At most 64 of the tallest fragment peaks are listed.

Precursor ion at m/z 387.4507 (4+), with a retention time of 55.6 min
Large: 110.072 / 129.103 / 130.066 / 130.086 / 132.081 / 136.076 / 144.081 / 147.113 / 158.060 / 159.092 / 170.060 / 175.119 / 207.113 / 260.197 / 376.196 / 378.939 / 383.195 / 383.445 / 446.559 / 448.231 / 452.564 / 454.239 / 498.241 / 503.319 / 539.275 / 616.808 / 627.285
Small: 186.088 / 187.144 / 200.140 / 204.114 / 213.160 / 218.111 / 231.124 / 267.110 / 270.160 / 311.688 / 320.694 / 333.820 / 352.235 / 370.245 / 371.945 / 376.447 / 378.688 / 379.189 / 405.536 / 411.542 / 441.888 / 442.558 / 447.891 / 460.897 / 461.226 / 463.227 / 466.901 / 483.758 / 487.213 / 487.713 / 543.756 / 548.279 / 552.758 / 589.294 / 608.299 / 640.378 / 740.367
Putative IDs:
  WKHEYYHDKLK [99%]
Modifications: none
Elemental formula: C74H103N19O18
Calculated monoisotopic mass: 1545.7728 Da
Backbone bonds with an ion: 8 of 10
Taxon: Saccharomyces cerevisiae
Neutral mass: 1545.774 Da
Assignments:
imm H	110.07
y1-H2O	129.10
y1-NH3	130.09
imm Y	136.08
y1	147.11
imm W	159.09
b3-NH3++	218.11
y2	260.20
y5-H2O++	311.69
y5++	320.69
p-NH3++++	383.20
p-NH3++++ M+1	383.45
y9+++	411.54
y10+++	454.24
y7++	483.76
y4	503.32
y8-H2O++	539.28
y8++	548.28
y9-NH3++	608.30
y9++	616.81
y5	640.38

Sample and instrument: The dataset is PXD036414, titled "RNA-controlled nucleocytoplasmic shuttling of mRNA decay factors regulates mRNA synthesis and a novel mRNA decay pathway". Origin (species): Saccharomyces cerevisiae. Sample details: treatment: anti-FLAG pull-down (bait Xrn1-FLAG); extract: SDS-PAGE in-gel tryptic digest. Digestion of the proteins employed trypsin. Fragmentation by HCD; spectra measured on Q Exactive.